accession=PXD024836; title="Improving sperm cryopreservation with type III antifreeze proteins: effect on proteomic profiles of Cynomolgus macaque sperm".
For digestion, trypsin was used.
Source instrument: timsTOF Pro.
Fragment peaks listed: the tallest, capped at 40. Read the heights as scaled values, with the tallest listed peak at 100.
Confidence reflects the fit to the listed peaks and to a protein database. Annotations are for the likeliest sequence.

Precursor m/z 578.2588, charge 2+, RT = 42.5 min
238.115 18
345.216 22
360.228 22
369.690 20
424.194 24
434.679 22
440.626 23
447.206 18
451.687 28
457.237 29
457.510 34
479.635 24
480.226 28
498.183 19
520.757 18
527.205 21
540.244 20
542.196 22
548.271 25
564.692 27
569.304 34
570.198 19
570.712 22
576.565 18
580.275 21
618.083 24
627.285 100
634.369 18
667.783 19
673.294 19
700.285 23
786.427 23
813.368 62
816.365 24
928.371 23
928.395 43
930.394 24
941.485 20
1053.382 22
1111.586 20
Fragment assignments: 480.226 -> y_4, 627.285 -> y_5, 813.368 -> y_6, 928.395 -> y_7
Best match: LNDWFSSMR
How sure: near certain
Modified residues: none
Molecular formula: C51H74N14O15S
Calculated monoisotopic mass: 1154.5179 Da
Explained intensity: 22%
Cleavages seen: 4 of 8
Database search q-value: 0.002
Precursor neutral mass: 1154.503 Da
Residues whose order the peaks leave open: L1-N2, S6-R9